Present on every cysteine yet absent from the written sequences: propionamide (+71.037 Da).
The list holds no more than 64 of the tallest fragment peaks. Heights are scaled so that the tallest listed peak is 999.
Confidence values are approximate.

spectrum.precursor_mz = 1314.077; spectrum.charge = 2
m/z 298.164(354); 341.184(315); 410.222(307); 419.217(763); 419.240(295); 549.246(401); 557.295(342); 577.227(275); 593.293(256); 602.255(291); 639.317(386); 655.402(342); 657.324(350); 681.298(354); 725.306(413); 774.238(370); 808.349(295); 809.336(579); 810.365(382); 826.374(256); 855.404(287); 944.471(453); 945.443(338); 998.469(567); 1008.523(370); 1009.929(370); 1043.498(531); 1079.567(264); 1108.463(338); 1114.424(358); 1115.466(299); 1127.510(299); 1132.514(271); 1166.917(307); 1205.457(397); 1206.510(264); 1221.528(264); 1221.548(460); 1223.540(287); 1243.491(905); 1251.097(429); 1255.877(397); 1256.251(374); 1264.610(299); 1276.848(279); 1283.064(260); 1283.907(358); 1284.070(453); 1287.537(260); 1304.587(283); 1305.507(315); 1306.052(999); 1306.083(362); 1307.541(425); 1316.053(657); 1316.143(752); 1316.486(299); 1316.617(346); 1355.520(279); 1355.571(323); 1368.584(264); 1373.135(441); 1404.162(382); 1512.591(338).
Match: SVNLDQWTAEQIQCMQDM(ox)GNTK
Posterior probability: 0.80
Next best: SVNLDQWTAEQIQCM(ox)QDMGNTK, probability 0.05
Measured neutral mass: 2626.139 Da
Explained peaks (top candidate):
| m/z | ion |
|---|---|
| 419.217 | y4 |
| 639.317 | b6-H2O |
| 657.324 | b6 |
| 681.298 | y6 |
| 809.336 | y7 |
| 826.374 | b7-NH3 |
| 998.469 | b9-NH3 |
| 1114.424 | y9 |
| 1127.510 | b10-NH3 |
| 1355.571 | y11 |

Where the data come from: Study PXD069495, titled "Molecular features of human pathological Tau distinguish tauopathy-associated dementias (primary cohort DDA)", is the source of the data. Organism: Homo sapiens. Recorded for this sample: material: cerebral cortex; clinical group: chronic traumatic encephalopathy; extract: sarkosyl-insoluble fraction. Cleaved with trypsin. Mass spectrometer used: timsTOF Pro.